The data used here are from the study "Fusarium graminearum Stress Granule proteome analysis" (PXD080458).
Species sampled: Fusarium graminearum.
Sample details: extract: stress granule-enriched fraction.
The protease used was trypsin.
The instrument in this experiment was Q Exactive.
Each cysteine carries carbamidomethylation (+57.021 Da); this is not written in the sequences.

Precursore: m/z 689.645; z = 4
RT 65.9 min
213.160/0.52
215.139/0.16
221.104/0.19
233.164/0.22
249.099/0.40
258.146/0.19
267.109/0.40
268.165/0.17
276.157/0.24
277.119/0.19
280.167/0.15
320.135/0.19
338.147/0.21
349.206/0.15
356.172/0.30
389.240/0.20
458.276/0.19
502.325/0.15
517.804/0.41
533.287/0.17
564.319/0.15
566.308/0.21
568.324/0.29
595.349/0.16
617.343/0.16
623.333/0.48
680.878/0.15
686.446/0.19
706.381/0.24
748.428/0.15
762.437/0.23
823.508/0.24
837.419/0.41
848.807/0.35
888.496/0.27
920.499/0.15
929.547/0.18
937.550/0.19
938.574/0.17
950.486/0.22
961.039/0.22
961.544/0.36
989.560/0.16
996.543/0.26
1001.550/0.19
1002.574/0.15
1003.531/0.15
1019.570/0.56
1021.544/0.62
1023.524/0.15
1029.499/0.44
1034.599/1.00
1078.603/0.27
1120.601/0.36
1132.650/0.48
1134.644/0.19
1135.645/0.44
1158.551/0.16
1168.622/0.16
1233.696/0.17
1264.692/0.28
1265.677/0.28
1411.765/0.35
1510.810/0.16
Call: VIGPIAFHPISVIFETPNHALLLEK (98%)
PTMs: none; Elemental formula: C132H207N31O33; Explained intensity: 40%; Bonds covered: 13 of 24; Neutral mass: 2754.551 Da
Assigned peaks: b2 at 213.160, y2-H2O at 258.146, internal IGP at 268.165, y2 at 276.157, internal AFH at 356.172, y3 at 389.240, y4 at 502.325, y9++ at 517.804, internal PNHAL at 533.287, internal PIAFH at 566.308, y10++ at 568.324, y6 at 686.446, y12++ at 706.381, y7 at 823.508, y8 at 937.550, y17++ at 961.039, y17++ M+1 at 961.544, y9 at 1034.599, b11 at 1132.650, y10 at 1135.645, y11 at 1264.692, y12 at 1411.765